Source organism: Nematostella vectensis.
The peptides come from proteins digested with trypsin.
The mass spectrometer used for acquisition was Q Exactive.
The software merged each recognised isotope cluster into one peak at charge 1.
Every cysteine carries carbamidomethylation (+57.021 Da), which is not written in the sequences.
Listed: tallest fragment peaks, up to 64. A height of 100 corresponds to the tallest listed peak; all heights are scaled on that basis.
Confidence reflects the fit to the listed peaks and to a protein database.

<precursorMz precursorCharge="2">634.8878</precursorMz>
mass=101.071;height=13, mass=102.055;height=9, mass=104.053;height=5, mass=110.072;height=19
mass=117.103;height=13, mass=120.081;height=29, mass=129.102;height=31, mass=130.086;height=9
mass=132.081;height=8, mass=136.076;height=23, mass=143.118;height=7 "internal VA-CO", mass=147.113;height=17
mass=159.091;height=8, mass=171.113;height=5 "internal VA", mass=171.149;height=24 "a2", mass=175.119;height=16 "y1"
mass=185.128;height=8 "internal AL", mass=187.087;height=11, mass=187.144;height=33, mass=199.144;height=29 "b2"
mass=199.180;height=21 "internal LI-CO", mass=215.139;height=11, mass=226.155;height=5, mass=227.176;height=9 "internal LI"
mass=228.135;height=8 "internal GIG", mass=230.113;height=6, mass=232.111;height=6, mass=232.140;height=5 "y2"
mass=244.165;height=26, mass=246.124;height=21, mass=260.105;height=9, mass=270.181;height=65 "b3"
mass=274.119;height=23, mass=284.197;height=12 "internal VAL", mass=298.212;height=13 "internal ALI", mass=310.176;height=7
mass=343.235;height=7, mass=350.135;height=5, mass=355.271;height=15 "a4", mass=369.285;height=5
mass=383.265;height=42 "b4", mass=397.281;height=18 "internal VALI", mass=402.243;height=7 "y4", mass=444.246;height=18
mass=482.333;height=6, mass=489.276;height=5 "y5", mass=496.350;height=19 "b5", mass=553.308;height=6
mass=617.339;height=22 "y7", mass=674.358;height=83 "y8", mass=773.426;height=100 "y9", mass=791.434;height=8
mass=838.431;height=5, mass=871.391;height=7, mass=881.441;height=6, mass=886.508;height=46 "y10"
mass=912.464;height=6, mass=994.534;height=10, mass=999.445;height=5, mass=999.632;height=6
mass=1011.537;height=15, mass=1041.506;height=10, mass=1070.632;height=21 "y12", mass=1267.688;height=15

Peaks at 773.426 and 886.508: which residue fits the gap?
The residue matching the gap of 113.082 is leucine or isoleucine (L/I), residue mass 113.084.

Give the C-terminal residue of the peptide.
R = arginine.

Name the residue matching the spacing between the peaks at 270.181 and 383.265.
Gap: 113.084 | Match: leucine or isoleucine (L/I) | Residue mass: 113.084

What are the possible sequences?
VVALIVGGASGIGR (0.99)

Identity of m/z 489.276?
Peak m/z 489.276 -> y5: the last 5 residues (SGIGR), charge 1+.